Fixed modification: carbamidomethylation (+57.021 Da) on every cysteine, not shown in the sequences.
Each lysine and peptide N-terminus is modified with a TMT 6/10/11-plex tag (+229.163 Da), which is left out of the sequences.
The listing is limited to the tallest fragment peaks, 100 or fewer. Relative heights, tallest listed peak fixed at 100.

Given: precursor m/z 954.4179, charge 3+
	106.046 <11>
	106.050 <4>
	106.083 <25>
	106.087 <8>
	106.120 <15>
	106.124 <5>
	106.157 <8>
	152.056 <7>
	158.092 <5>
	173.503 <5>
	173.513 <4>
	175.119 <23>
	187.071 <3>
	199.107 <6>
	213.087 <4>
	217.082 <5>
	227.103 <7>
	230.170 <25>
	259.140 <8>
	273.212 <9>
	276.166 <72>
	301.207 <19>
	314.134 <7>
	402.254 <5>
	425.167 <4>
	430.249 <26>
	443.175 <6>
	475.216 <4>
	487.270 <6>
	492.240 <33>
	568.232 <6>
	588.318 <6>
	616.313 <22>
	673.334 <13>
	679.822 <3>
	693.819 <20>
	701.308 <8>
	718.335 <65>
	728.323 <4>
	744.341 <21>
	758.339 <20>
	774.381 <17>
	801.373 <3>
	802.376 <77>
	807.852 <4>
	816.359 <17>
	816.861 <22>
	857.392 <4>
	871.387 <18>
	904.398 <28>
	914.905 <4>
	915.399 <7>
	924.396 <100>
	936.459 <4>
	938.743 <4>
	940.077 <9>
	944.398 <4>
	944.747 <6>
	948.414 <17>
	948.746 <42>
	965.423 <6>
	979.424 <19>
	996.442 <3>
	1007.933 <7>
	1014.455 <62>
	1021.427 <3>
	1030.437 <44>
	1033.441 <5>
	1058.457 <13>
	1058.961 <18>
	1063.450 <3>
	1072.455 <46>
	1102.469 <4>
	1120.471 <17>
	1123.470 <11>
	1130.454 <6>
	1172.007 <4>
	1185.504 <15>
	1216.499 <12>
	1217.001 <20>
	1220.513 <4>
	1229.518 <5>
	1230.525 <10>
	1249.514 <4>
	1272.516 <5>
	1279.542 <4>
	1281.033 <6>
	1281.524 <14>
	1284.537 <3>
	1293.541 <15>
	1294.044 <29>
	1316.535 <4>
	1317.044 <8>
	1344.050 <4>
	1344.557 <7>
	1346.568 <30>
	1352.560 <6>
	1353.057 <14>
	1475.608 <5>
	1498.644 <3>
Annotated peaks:
  175.119 y1
  276.166 y2
  492.240 y4
  718.335 y6
  904.398 y8
  1033.441 y9
  1120.471 y10
  1249.514 y11
  1346.568 y12
  1475.608 y13
  816.359 y14^2
  924.396 y16^2
  1030.437 y18^2
  1123.470 y20^2
  1216.499 y22^2
  301.207 b1
  430.249 b2
  487.270 b3
  616.313 b4
  673.334 b5
  802.376 b6
  1014.455 b8
  1230.525 b10
  693.819 b11^2
  758.339 b12^2
  871.387 b14^2
  914.905 b15^2
  979.424 b16^2
  1007.933 b17^2
  1072.455 b18^2
  1185.504 b20^2
  1293.541 b22^2
  158.092 y1-NH3
  259.140 y2-NH3
  475.216 y4-NH3
  701.308 y6-NH3
  1102.469 y10-H2O
  807.852 y14-NH3^2
  915.399 y16-H2O^2
  1021.427 y18-H2O^2
  1272.516 y23-NH3^2
  996.442 b8-H2O
  1498.644 b12-NH3
  1063.450 b18-H2O^2
  1220.513 b21-NH3^2
  1284.537 b22-H2O^2
  273.212 a1
  402.254 a2
  588.318 a4
  774.381 a6
  948.414 p-H2O^3
  948.746 p-NH3^3
  187.071 internal EG
  199.107 internal EP-CO
  213.087 internal PD
  217.082 internal SE
  227.103 internal EP
  314.134 internal PES
  443.175 internal EPES
  230.170 intact tag
  816.861 y14^2 isotope
  1217.001 y22^2 isotope
  1294.044 b22^2 isotope
Candidate: AEGEGEPDSEREPESEGEPESETR (high)
Modifications: only the fixed ones | Elemental formula: C111[13C]4H178N31[15N]O53 | Mass error: -0.1 ppm | From protein: Transcription elongation factor A protein-like 2 (TCEAL2, Q9H3H9) | Taxon: Homo sapiens | Order not shown by the fragments: P7-D8, S9-E10, P19-E20, S21-E22

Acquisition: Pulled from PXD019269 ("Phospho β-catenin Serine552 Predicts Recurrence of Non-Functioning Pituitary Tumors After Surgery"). Material from Homo sapiens was analysed. Experimental condition: material: pituitary tumour tissue; clinical group: non-functioning pituitary tumour; extract: TiO2 phosphopeptide enrichment; tmt channels: non-invasive/non-recurrent (126), invasive (127, 129), recurrent (130); fraction: bRPLC fraction 3. Proteolytic enzyme: trypsin. The fragmentation method was HCD, and the measurements were made on LTQ Orbitrap.